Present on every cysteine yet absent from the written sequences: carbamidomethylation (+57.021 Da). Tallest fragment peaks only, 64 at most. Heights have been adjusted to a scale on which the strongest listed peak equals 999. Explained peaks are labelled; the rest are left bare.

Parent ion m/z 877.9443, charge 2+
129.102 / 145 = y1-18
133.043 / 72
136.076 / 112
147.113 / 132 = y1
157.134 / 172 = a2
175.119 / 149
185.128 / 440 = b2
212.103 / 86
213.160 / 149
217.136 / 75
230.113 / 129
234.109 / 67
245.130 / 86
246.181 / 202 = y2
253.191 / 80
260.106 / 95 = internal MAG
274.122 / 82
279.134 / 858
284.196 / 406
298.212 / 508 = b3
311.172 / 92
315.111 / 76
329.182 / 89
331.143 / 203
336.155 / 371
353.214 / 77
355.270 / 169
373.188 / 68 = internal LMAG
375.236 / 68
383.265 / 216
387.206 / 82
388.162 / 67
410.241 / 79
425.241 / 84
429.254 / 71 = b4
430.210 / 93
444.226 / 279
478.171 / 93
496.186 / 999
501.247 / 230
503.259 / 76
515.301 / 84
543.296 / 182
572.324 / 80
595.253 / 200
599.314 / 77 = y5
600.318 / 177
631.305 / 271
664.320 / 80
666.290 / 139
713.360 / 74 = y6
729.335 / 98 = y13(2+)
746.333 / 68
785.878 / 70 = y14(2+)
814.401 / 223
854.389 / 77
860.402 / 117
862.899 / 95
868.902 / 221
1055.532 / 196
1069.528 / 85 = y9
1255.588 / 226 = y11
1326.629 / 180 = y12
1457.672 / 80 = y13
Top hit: ALLMAGENLENHTDVK, probability 99%
Formula: C74H123N21O26S
Error: +4.1 ppm
Intensity explained: 25%
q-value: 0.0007
Protein's organism: Arabidopsis thaliana
Specificity: one end was not made by the enzyme

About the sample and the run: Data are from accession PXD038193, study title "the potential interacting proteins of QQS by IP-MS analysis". Organism(s): Arabidopsis thaliana. Protease: trypsin. Note that the data were acquired on LTQ with HCD fragmentation.